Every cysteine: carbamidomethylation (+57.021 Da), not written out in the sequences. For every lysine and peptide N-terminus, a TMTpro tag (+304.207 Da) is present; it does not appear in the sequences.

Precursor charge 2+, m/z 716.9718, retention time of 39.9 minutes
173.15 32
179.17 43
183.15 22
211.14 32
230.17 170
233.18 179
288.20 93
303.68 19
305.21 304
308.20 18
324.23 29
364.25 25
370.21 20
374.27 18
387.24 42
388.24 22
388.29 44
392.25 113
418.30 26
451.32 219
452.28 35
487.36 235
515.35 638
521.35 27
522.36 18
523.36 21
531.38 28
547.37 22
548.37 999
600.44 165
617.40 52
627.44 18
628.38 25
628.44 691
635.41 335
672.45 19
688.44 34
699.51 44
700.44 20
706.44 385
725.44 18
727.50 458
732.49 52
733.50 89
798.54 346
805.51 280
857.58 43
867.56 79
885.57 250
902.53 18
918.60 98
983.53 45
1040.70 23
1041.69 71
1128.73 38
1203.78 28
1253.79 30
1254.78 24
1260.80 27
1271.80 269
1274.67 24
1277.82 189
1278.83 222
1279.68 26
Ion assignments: 451.32 = y1 +K | 548.37 = y2 +P | 635.41 = y3 +S | 706.44 = y4 +A | 805.51 = y5 +V | 918.60 = y6 +I | 515.35 = b2 +PL | 628.44 = b3 +I | 727.50 = b4 +V | 798.54 = b5 +A | 885.57 = b6 +S | 617.40 = y3-H2O | 688.44 = y4-H2O | 867.56 = b6-H2O | 374.27 = a1 | 487.36 = a2 | 600.44 = a3 | 699.51 = a4 | 857.58 = a6 | 305.21 = cleaved tag
Peptide call: PLIVASPK
How sure: very high
Share of listed intensity explained: 71%
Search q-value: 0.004
Species: Homo sapiens
Neutral mass: 1431.929 Da

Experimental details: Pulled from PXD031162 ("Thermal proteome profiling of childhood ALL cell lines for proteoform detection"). The analysed material came from Homo sapiens. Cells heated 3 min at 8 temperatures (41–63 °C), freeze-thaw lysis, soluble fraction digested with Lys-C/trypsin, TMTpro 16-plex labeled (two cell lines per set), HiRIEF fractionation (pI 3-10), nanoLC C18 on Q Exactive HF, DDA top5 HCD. The sample: material: cells; health: childhood B cell precursor acute lymphoblastic leukemia; extract: soluble protein after heat treatment; fraction: 56. Proteolysis: trypsin. Fragmentation: HCD; instrument: Q Exactive HF.